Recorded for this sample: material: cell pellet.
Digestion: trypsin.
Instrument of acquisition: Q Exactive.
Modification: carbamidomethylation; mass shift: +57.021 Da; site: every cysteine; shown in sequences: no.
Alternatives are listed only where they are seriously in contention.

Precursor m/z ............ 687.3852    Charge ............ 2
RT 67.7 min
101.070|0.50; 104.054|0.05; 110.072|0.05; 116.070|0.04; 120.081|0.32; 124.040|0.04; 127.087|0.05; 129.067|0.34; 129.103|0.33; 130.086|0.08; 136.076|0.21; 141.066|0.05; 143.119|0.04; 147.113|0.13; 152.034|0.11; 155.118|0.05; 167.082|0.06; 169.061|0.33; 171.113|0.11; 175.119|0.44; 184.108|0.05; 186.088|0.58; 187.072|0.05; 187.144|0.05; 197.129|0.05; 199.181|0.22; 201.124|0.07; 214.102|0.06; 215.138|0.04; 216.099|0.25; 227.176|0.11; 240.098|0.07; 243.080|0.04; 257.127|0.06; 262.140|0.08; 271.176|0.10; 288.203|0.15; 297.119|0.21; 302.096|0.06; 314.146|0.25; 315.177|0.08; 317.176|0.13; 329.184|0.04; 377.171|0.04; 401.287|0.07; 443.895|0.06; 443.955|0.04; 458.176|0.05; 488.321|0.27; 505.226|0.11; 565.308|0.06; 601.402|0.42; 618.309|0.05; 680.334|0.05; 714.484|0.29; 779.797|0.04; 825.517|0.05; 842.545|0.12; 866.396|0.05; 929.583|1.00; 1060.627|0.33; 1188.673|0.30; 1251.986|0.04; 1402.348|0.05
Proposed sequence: GQQMSQLLSLLR
Match probability: 99%
Chemical formula: C58H104N18O18S
Mass error: +4.5 ppm
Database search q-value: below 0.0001
Stretches of unproven order: G1-Q2
Peaks accounted for:
| m/z | ion |
|---|---|
| 101.070 | imm. Q |
| 104.054 | imm. M |
| 169.061 | b2-17 |
| 175.119 | y1 |
| 186.088 | b2 |
| 199.181 | int LL-28 |
| 201.124 | int LS |
| 216.099 | int SQ |
| 227.176 | int LL |
| 257.127 | int QQ |
| 271.176 | y2-17 |
| 288.203 | y2 |
| 297.119 | b3-17 |
| 314.146 | b3 |
| 329.184 | int SQL |
| 401.287 | y3 |
| 488.321 | y4 |
| 601.402 | y5 |
| 714.484 | y6 |
| 825.517 | y7-17 |
| 842.545 | y7 |
| 929.583 | y8 |
| 1060.627 | y9 |
| 1188.673 | y10 |